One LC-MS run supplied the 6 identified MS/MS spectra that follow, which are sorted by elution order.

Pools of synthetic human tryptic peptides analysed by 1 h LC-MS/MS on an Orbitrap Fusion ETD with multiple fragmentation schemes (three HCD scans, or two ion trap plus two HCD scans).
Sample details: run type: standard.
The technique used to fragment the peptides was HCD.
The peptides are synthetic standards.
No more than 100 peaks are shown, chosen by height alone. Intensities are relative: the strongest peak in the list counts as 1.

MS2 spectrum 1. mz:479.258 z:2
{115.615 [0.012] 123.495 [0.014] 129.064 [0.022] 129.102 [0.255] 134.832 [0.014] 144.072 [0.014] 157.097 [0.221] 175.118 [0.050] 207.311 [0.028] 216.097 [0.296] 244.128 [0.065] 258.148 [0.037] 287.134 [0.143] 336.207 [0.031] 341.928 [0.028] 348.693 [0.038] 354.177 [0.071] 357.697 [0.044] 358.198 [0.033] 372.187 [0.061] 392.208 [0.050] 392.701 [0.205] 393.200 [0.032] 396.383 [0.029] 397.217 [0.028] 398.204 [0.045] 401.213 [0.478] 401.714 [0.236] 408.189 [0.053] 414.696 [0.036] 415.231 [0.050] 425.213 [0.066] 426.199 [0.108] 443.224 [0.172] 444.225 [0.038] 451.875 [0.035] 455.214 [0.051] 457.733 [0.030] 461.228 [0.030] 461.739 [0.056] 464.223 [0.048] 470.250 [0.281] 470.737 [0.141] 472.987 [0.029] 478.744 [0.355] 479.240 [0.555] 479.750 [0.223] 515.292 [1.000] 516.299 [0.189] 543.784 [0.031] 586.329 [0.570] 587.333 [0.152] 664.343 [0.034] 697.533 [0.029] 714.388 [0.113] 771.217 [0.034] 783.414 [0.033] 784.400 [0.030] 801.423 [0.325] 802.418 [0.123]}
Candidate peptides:
1) GVSQAPTAAR - high
Mods: none
Molecular formula: C39H68N14O14
Matched peaks: a2+ at 129.102; b2+ at 157.097; y1+ at 175.118; SQ internal at 216.097; b3+ at 244.128; y5++ at 258.148; SQA internal at 287.134; y7-H2O++ at 348.693; b4-H2O+ at 354.177; y7++ at 357.697; y7++ isotope at 358.198; b4+ at 372.187; y8-H2O++ at 392.208; y8-NH3++ at 392.701; y8-NH3++ isotope at 393.200; QAPT internal at 398.204; y8++ at 401.213; y8++ isotope at 401.714; a5+ at 415.231; b5-H2O+ at 425.213; b5-NH3+ at 426.199; b5+ at 443.224; b5+ isotope at 444.225; p-H2O++ at 470.250; y5+ at 515.292; y5+ isotope at 516.299; y6+ at 586.329; y6+ isotope at 587.333; y7+ at 714.388; y8-H2O+ at 783.414; y8-NH3+ at 784.400; y8+ at 801.423

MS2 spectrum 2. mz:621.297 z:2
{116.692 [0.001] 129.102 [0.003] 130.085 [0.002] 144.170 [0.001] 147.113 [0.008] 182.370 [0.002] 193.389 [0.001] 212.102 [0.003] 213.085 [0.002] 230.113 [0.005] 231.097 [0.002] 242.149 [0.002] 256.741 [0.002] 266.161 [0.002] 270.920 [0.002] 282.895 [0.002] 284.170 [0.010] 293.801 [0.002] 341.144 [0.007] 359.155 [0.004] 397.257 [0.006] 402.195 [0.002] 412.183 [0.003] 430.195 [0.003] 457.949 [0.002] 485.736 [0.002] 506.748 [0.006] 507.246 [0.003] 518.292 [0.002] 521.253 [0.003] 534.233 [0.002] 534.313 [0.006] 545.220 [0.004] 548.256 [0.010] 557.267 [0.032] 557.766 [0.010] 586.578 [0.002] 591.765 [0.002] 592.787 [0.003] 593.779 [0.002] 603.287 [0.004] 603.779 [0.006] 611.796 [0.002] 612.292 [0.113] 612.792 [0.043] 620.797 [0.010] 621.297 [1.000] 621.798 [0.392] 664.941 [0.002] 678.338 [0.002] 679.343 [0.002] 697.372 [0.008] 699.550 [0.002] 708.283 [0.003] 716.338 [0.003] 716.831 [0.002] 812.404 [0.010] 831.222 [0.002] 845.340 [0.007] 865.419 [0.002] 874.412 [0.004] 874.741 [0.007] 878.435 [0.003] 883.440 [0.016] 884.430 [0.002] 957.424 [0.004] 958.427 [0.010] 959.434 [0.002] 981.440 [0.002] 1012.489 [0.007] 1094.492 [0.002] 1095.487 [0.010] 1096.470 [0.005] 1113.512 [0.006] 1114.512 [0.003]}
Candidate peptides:
1) GATEADYHLHK - high
Mods: none
Molecular formula: C54H80N16O18
Matched peaks: y1-H2O+ at 129.102; y1-NH3+ at 130.085; y1+ at 147.113; b3-H2O+ at 212.102; TE-H2O internal at 213.085; b3+ at 230.113; TE internal at 231.097; y2-H2O+ at 266.161; y2+ at 284.170; b4-H2O+ at 341.144; b4+ at 359.155; y3+ at 397.257; a5+ at 402.195; b5-H2O+ at 412.183; b5+ at 430.195; y8++ at 506.748; y8++ isotope at 507.246; y4+ at 534.313; b6+ at 545.220; y9++ at 557.267; y9++ isotope at 557.766; y10++ at 592.787; p-H2O++ at 612.292; p-H2O++ isotope at 612.792; p++ at 621.297; p++ isotope at 621.798; y5+ at 697.372; b7+ at 708.283; y6+ at 812.404; b8+ at 845.340; y7+ at 883.440; b9+ at 958.427; b9+ isotope at 959.434; y8+ at 1012.489; b10+ at 1095.487

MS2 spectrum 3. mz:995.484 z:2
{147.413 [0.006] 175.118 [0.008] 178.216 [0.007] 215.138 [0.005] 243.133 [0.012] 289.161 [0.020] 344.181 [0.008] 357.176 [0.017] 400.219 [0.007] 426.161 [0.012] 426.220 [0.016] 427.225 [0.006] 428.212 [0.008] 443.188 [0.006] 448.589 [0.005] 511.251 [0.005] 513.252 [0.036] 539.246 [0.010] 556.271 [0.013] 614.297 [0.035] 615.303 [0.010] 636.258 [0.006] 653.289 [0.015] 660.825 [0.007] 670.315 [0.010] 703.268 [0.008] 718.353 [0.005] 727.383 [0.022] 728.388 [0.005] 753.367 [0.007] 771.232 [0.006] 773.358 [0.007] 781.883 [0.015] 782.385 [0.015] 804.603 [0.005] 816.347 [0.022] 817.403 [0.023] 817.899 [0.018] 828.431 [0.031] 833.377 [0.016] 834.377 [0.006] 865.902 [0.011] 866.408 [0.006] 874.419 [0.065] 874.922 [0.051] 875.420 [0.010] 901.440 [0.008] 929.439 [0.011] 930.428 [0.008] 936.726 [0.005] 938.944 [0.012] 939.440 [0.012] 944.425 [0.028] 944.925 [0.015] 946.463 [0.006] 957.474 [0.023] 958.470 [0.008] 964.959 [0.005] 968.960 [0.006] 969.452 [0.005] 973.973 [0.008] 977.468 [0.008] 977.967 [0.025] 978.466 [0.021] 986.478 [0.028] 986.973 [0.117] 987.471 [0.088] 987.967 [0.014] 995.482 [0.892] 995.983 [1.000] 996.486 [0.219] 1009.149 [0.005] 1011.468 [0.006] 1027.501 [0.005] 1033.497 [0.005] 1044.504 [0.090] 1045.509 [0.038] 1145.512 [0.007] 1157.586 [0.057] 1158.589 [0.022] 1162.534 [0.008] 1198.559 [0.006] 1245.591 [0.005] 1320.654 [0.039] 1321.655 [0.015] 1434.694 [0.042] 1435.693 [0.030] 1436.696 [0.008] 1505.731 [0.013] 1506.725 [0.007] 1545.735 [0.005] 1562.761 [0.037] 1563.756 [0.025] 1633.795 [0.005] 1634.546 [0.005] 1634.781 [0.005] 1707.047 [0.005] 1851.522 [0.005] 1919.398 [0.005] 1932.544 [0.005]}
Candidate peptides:
1) IENAGANYLSETLTSHNR - high
Mods: none
Molecular formula: C83H132N26O31
Matched peaks: y1+ at 175.118; a2+ at 215.138; b2+ at 243.133; y2+ at 289.161; ETL internal at 344.181; b3+ at 357.176; a4+ at 400.219; y3+ at 426.220; y3+ isotope at 427.225; b4+ at 428.212; y4+ at 513.252; b6-NH3+ at 539.246; b6+ at 556.271; y5+ at 614.297; y5+ isotope at 615.303; b7-NH3+ at 653.289; y11++ at 660.825; b7+ at 670.315; y6+ at 727.383; y6+ isotope at 728.388; y13++ at 753.367; y14++ at 781.883; y14++ isotope at 782.385; b8-NH3+ at 816.347; y15++ at 817.403; y15++ isotope at 817.899; y7+ at 828.431; b8+ at 833.377; b8+ isotope at 834.377; y16-NH3++ at 865.902; y16-NH3++ isotope at 866.408; y16++ at 874.419; y16++ isotope at 874.922; y16++ 2nd isotope at 875.420; b9-NH3+ at 929.439; y17-NH3++ at 930.428; y17++ at 938.944; y17++ isotope at 939.440; b9+ at 946.463; y8+ at 957.474; y8+ isotope at 958.470; p-H2O++ at 986.478; p-NH3++ at 986.973; p-NH3++ isotope at 987.471; p-NH3++ 2nd isotope at 987.967; p++ at 995.482; p++ isotope at 995.983; p++ 2nd isotope at 996.486; b10+ at 1033.497; y9+ at 1044.504; y9+ isotope at 1045.509; b11-NH3+ at 1145.512; y10+ at 1157.586; y10+ isotope at 1158.589; b11+ at 1162.534; y11+ at 1320.654; y11+ isotope at 1321.655; y12+ at 1434.694; y12+ isotope at 1435.693; y12+ 2nd isotope at 1436.696; y13+ at 1505.731; y13+ isotope at 1506.725; y14-NH3+ at 1545.735; y14+ at 1562.761; y14+ isotope at 1563.756; y15+ at 1633.795

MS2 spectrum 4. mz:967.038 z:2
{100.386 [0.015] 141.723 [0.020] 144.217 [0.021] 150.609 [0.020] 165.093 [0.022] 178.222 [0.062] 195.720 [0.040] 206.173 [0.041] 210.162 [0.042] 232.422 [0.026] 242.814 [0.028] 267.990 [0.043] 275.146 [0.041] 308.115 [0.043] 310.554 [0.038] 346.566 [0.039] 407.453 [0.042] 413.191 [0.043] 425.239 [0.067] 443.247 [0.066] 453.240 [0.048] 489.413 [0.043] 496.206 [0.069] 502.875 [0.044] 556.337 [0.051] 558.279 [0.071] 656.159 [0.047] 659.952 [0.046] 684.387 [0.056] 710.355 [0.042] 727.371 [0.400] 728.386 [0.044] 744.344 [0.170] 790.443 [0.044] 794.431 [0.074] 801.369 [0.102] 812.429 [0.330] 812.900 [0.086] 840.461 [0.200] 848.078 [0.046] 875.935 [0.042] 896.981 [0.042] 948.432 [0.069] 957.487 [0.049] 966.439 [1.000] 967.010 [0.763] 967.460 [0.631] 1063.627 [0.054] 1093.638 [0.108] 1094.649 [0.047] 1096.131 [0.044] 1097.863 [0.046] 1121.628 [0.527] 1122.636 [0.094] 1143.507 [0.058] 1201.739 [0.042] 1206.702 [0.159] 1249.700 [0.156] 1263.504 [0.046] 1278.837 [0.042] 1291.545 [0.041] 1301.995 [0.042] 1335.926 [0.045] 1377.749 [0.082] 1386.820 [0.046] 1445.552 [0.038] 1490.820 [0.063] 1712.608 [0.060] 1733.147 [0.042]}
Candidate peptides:
1) IETVLQQPAILPSGPVDR - fairly high
Mods: none
Molecular formula: C86H145N23O27
Matched peaks: b4-H2O+ at 425.239; b4+ at 443.247; b5+ at 556.337; b6+ at 684.387; y7-NH3+ at 710.355; y7+ at 727.371; b7-H2O+ at 794.431; y8+ at 840.461; b10+ at 1093.638; b10+ isotope at 1094.649; y11+ at 1121.628; y11+ isotope at 1122.636; b11+ at 1206.702; y12+ at 1249.700; y13+ at 1377.749; y14+ at 1490.820

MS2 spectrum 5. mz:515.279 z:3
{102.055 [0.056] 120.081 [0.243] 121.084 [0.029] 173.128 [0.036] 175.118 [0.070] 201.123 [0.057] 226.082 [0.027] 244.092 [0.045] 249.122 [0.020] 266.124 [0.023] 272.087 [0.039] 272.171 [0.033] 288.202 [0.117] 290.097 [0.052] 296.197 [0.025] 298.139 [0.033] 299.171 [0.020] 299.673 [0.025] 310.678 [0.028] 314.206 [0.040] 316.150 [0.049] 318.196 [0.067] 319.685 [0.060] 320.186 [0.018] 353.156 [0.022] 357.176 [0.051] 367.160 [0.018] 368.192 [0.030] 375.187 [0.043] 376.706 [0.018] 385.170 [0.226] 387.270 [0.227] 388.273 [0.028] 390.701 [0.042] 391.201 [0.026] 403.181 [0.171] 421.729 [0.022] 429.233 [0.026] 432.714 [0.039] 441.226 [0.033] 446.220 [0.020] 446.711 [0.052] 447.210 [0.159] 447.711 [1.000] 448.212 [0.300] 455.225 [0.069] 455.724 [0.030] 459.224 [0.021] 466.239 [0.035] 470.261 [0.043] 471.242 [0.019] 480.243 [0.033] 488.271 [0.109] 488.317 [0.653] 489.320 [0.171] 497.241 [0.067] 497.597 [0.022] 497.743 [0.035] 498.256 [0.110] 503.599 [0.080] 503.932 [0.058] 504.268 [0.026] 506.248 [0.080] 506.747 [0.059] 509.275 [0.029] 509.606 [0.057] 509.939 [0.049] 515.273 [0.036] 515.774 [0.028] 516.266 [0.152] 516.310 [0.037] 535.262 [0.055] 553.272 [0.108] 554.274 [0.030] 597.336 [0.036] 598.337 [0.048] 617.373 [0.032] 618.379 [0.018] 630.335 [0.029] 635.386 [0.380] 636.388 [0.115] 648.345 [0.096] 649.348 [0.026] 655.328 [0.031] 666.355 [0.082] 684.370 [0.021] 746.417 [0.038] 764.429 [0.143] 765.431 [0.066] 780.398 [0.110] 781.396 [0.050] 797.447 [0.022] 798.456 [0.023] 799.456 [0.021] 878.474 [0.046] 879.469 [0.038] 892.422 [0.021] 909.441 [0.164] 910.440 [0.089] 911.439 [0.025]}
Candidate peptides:
1) GAHSLSLNEFTVIR - high
Mods: none
Molecular formula: C68H110N20O21
Matched peaks: immonium E at 102.055; immonium F at 120.081; immonium F isotope at 121.084; SL-CO internal at 173.128; y1+ at 175.118; SL internal at 201.123; NE-H2O internal at 226.082; NE internal at 244.092; FT internal at 249.122; b3+ at 266.124; y2+ at 288.202; LSL-H2O internal at 296.197; LSL internal at 314.206; y5++ at 318.196; b4+ at 353.156; LNE internal at 357.176; y3+ at 387.270; y3+ isotope at 388.273; b8++ at 390.701; b8++ isotope at 391.201; b9-H2O++ at 446.220; b9-NH3++ at 446.711; b9++ at 455.225; b9++ isotope at 455.724; b5+ at 466.239; y4+ at 488.317; y4+ isotope at 489.320; p-H2O+++ at 509.275; p-NH3+++ at 509.606; p-NH3+++ isotope at 509.939; b6-H2O+ at 535.262; b6+ at 553.272; b6+ isotope at 554.274; y5-H2O+ at 617.373; y5-H2O+ isotope at 618.379; y5+ at 635.386; y5+ isotope at 636.388; b7-H2O+ at 648.345; b7-H2O+ isotope at 649.348; b7+ at 666.355; y6-H2O+ at 746.417; y6+ at 764.429; y6+ isotope at 765.431; b8+ at 780.398; b8+ isotope at 781.396; y7+ at 878.474; y7+ isotope at 879.469; b9-NH3+ at 892.422; b9+ at 909.441; b9+ isotope at 910.440; b9+ 2nd isotope at 911.439

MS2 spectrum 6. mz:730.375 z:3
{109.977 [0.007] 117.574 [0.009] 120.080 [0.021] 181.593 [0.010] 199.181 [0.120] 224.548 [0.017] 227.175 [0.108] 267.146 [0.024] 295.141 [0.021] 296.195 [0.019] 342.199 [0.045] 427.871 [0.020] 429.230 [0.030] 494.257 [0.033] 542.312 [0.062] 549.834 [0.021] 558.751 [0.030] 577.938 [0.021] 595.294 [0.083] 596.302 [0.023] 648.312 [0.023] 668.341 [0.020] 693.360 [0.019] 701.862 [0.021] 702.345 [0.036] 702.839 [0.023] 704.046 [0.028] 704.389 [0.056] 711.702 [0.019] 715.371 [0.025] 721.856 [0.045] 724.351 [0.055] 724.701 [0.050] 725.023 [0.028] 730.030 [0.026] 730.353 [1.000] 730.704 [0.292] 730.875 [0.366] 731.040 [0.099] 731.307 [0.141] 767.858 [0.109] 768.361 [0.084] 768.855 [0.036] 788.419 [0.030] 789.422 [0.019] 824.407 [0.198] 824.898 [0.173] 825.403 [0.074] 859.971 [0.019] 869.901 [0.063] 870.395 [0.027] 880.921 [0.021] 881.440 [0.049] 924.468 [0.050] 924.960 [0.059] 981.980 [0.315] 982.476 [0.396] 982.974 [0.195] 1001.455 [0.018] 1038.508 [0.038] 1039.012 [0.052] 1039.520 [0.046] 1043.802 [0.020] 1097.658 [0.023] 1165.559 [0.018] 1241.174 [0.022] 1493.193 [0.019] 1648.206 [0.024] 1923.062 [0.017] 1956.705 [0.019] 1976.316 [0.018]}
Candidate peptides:
1) ILDSLISDLSC[+57.0215]HVIEPSYK - fairly high
Mods: carbamidomethylation on C11
Molecular formula: C97H157N23O32S
Matched peaks: a2+ at 199.181; b2+ at 227.175; b3+ at 342.199; b4+ at 429.230; y4+ at 494.257; b5+ at 542.312; y12++ at 724.351; p-NH3+++ at 724.701; y13++ at 767.858; y13++ isotope at 768.361; y14++ at 824.407; y16++ at 924.468; y17++ at 981.980; y17++ isotope at 982.476; y17++ 2nd isotope at 982.974; y18++ at 1038.508; y18++ isotope at 1039.012; y18++ 2nd isotope at 1039.520